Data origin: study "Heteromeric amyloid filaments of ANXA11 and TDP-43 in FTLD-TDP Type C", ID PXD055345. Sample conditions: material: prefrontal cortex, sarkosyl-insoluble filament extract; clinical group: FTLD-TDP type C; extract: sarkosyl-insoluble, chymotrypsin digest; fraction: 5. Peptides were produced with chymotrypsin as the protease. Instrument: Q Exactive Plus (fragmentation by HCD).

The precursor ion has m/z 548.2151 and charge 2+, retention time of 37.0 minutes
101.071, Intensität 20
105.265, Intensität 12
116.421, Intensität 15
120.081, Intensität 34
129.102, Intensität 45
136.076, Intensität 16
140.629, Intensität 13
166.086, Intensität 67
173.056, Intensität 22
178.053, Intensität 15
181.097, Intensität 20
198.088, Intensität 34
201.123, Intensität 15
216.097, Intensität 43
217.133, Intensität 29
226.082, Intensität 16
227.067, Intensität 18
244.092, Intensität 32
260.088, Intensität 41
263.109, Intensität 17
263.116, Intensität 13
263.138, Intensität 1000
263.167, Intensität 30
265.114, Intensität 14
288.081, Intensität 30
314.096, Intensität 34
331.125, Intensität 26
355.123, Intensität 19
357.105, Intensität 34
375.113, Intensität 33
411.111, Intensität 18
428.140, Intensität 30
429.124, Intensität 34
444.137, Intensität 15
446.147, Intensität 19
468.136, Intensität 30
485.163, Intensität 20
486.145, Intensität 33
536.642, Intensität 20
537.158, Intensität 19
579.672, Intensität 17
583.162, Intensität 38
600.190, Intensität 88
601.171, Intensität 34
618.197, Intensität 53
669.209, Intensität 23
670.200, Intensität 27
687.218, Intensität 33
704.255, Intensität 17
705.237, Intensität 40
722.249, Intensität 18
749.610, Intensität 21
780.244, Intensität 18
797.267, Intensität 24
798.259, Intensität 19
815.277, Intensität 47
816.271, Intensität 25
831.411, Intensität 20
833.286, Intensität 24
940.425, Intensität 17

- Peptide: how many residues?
  The peptide has 10 residues.

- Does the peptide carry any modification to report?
  No, none to report.

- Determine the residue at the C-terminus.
  Phenylalanine (F)

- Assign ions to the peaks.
  a1 (101.071); immonium F (120.081); y1 (166.086); int(DG) (173.056); a2 (216.097); b2-H2O (226.082); b2-NH3 (227.067); b2 (244.092); int(SDG) (260.088); y2 (263.138); int(DGD) (288.081); b3-NH3 (314.096); b3 (331.125); int(DSDG) (375.113); b4-H2O (428.140); b4-NH3 (429.124); b4 (446.147); b5-H2O (485.163); b5-NH3 (486.145); b6-H2O (600.190); b6-NH3 (601.171); b6 (618.197); b7-H2O (687.218); b7 (705.237); b8-H2O (815.277); b8-NH3 (816.271); b8 (833.286)

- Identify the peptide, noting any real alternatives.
  QDSDGDSQPF [99%]

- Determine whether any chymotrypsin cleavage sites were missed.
  No site was missed.

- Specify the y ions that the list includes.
  y1 and y2.